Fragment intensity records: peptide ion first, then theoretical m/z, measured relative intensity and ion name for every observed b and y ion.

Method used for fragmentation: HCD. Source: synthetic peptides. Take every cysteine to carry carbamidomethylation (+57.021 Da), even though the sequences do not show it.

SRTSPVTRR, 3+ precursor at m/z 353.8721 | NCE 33
166.114;36 y2(2+)
175.119;916 y1
244.140;118 b2
265.140;92 b5(2+)
314.698;190 y5(2+)
345.188;106 b3
358.214;219 y6(2+)
408.738;440 y7(2+)
432.220;1000 b4
443.249;39 b8(2+)
628.341;56 b6

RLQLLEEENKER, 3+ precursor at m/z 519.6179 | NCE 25
175.119;302 y1
199.629;52 b3(2+)
216.632;42 y3(2+)
256.171;138 b4(2+)
270.192;43 b2
273.653;515 y4(2+)
304.162;188 y2
312.713;207 b5(2+)
338.175;283 y5(2+)
377.235;97 b6(2+)
398.251;347 b3
402.696;836 y6(2+)
432.257;160 y3
441.756;66 b7(2+)
467.217;322 y7(2+)
506.277;24 b8(2+)
511.335;1000 b4
523.759;112 y8(2+)
546.299;421 y4
580.301;36 y9(2+)
624.419;533 b5
627.346;14 b10(2+)
644.331;13 y10(2+)
675.342;269 y5
691.867;167 b11(2+)
700.873;72 y11(2+)
753.462;514 b6
804.385;294 y6
882.504;216 b7
933.427;312 y7
1011.547;122 b8
1046.511;36 y8
1125.590;29 b9

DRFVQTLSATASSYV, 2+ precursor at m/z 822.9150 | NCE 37
118.086;331 y1
281.150;999 y2
474.251;553 b8(2+)
518.272;425 b4
560.293;308 b10(2+)
646.331;620 b5
747.378;810 b6
860.462;808 b7
947.495;588 b8
1018.532;1000 b9
1119.579;427 b10
1277.648;397 b12

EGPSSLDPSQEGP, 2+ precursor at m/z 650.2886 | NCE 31
116.071;904 y1
173.092;1000 y2
284.124;175 b3
302.135;56 y3
371.156;44 b4
430.193;34 y4
458.188;43 b5
571.272;56 b6
614.278;376 y6
686.299;242 b7
729.305;60 y7
870.384;59 b9
998.443;98 b10
1127.485;77 b11
1184.507;53 b12

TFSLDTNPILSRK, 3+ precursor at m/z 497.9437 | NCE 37
147.113;21 y1
249.123;255 b2
252.169;10 y4(2+)
303.214;36 y2
308.711;5 y5(2+)
336.155;65 b3
357.237;263 y6(2+)
390.246;217 y3
414.259;40 y7(2+)
449.239;7 b4
464.782;38 y8(2+)
503.330;706 y4
522.296;49 y9(2+)
564.266;23 b5
578.838;26 y10(2+)
616.414;188 y5
622.354;44 y11(2+)
665.314;7 b6
695.888;3 y12(2+)
713.467;1000 y6
779.357;13 b7
827.510;150 y7
928.557;119 y8
1043.584;165 y9
1156.668;6 y10
1243.700;3 y11

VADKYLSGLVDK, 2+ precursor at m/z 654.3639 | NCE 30
147.113;262 y1
171.113;181 b2
262.140;508 y2
286.140;138 b3
361.208;182 y3
414.235;138 b4
511.798;217 y9(2+)
531.314;161 y5
569.311;1000 y10(2+)
577.298;255 b5
604.830;368 y11(2+)
618.346;412 y6
690.382;170 b6
731.430;521 y7
777.414;42 b7
834.436;41 b8
894.493;771 y8
947.520;158 b9
1022.588;79 y9
1046.588;78 b10
1137.615;198 y10
1161.615;39 b11
1208.652;40 y11